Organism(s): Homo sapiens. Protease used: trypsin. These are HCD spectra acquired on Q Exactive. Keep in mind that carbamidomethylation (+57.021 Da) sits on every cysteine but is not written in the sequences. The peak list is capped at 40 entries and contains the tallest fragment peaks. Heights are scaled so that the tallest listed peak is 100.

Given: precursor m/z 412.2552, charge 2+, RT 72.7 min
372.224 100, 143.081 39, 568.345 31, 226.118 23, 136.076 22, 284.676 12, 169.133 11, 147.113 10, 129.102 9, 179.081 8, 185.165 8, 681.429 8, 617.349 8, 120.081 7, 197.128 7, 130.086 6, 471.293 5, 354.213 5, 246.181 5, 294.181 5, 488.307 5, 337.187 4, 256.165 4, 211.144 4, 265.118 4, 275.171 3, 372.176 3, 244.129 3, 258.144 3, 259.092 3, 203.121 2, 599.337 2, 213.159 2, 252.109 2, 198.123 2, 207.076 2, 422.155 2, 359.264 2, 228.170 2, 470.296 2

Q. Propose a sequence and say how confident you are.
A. (carb)-VLPVPQK [0.90]

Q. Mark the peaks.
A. 129.102 y1-H2O | 130.086 y1-NH3 | 143.081 b1 | 147.113 y1 | 169.133 internal PV-CO | 197.128 internal PV | 198.123 internal PQ-CO | 211.144 internal LP | 226.118 internal PQ | 228.170 a2 | 256.165 b2 | 258.144 y2-NH3 | 275.171 y2 | 284.676 y5++ | 294.181 internal PVP | 354.213 y3-H2O | 372.224 y3 | 471.293 y4 | 568.345 y5 | 681.429 y6

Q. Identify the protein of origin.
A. Beta-casein (CSN2, P02666, Bos taurus), residues 185 to 191.

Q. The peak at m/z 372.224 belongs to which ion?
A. You are looking at y3 at m/z 372.224, which corresponds to the last 3 residues (PQK), charge 1+.

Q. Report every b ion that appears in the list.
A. b1 and b2.